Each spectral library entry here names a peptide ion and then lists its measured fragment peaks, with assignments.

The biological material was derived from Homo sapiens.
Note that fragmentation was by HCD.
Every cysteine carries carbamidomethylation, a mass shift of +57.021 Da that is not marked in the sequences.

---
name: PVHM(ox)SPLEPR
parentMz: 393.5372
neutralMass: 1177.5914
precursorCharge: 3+
mz: [845.4134,824.4058,781.4194,778.3892,698.3815,674.3555,611.3501,568.2543,550.2433,541.2750,514.2982,504.2570,499.1948,491.7404,486.2448,481.2264,412.1645,401.2137,387.5348,383.2030,375.7013,366.6952,366.2067,365.1559,340.1872,334.1875,333.1570,324.1508,319.1597,318.1507,313.0243,310.1538,306.1786,305.9915,301.1570,297.1747,292.1528,284.6306,284.0092,278.1549,275.6254,272.1712,270.6333,265.1288,262.1199,261.6280,255.1443,254.1603,252.6319,243.6266,241.1145,238.6341,237.1343,229.6284,221.1034,211.1442,183.1489,175.1188,169.1333,158.0921,150.0266,149.0233,129.1022,110.0714]
intensity: [35,41,32,46,93,31,509,210,116,37,359,48,39,46,32,49,45,261,75,106,77,34,44,44,36,180,128,140,85,27,64,59,231,47,50,25,31,157,35,31,137,999,106,45,79,72,91,32,50,26,151,52,68,35,32,37,65,165,62,26,39,32,55,164]
ann: ["y(7)",null,"y(7)-64","b(7)","y(6)",null,"y(5)","b(5)","b(5)-18","y(9)^2","y(4)","b(5)-64",null,"y(8)^2",null,"b(4)",null,"y(3)","prec-18^3","y(3)-18",null,null,null,null,"int PLE","b(3)","b(6)^2","b(6)-18^2",null,null,null,null,"y(5)^2",null,null,"y(5)-18^2",null,"b(5)^2",null,null,"b(5)-18^2","y(2)",null,null,null,null,"y(2)-17","y(2)-18",null,null,"b(4)^2",null,"int VH",null,null,"int PL","int PL-28","y(1)","a(2)","y(1)-17",null,null,null,"imm. H"]
Certainty: 99%

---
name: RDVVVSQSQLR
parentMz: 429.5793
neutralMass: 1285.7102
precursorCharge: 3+
mz: [817.4567,718.3887,702.3839,701.3702,700.3872,688.3987,684.3392,683.3491,668.3215,666.3286,656.3751,648.3218,638.3666,631.3541,614.3378,613.3598,587.3046,581.2954,569.3431,555.2914,554.3069,541.3501,503.2962,472.2814,470.2746,458.2372,457.2532,442.2807,420.7284,417.8976,416.2631,411.7484,371.2054,359.0298,327.6666,320.9206,318.9236,307.6899,288.2038,278.1493,277.6583,276.1552,272.1726,272.1368,255.1462,254.1498,216.0990,215.1411,210.9514,209.0923,208.9542,204.1349,201.1247,187.0721,185.1658,175.1198,174.0590,173.1298,159.0772,147.1137,146.0640,136.0767,131.0827,129.1033]
intensity: [39,292,18,120,168,19,48,46,93,42,40,60,58,157,68,21,69,62,266,585,86,85,319,204,617,177,20,163,22,18,63,38,194,96,18,75,291,37,60,262,19,32,356,51,39,20,43,18,122,80,999,36,39,78,48,110,153,24,52,24,120,18,45,49]
ann: ["y(7)","y(6)",null,null,null,null,null,null,null,null,"b(6)",null,"b(6)-18","y(5)",null,null,null,null,"b(5)",null,null,"a(5)","y(4)",null,"b(4)",null,null,"a(4)",null,null,"y(3)",null,"b(3)",null,null,null,null,null,"y(2)",null,null,null,null,"b(2)",null,null,null,null,null,null,null,null,null,null,null,"y(1)",null,null,null,null,null,null,null,null]
Certainty: 99%

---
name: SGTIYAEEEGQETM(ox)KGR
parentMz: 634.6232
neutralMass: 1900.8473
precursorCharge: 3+
mz: [1245.5624,1180.5277,1116.5229,1051.4878,987.4840,922.4401,858.4392,828.8775,797.3762,772.3370,763.3318,740.3382,737.3605,731.8262,690.8052,681.8006,673.3633,658.8058,655.2861,646.2795,623.2876,614.2814,608.3161,590.7664,582.2598,581.7642,558.7675,549.7634,544.3163,526.2461,507.2714,494.2492,493.1912,461.7240,364.1497,360.2343,359.1917,341.1818,331.1968,330.1288,313.1862,277.1538,259.0916,249.1584,246.1080,241.0810,235.1073,232.1399,228.0974,226.1541,218.1124,215.1385,207.1126,201.0867,200.1025,197.1278,187.1437,175.1186,173.0918,169.1333,159.0760,145.0606,136.0755,117.0656]
intensity: [70,135,80,170,148,354,223,144,64,999,103,396,178,83,846,67,84,304,328,113,69,107,189,181,91,77,71,65,86,111,83,82,72,142,213,147,60,301,138,89,567,102,153,184,734,105,336,270,580,72,114,109,295,259,293,121,369,85,120,292,76,185,508,62]
ann: ["y(11)-64","y(10)","y(10)-64","y(9)","y(9)-64","y(8)","y(8)-64","y(14)^2",null,"y(13)^2","y(13)-18^2","y(13)-64^2","y(6)",null,"y(12)^2","y(12)-18^2","y(6)-64","y(12)-64^2","y(11)^2","y(11)-18^2","y(11)-64^2",null,"y(5)","y(10)^2",null,"y(10)-18^2","y(10)-64^2",null,"y(5)-64","y(9)^2","y(4)","y(9)-64^2","int YAEE","y(8)^2","int YAE","y(3)","b(4)","b(4)-18","a(4)","int AEE",null,"int IY","int EE","int IY-28","b(3)","int EE-18","int YA","y(2)","b(3)-18",null,"a(3)","int TI","int YA-28","int AE",null,"int TI-18","int TI-28","y(1)","int AE-28",null,"int GT","b(2)","imm. Y","a(2)"]
Certainty: 99%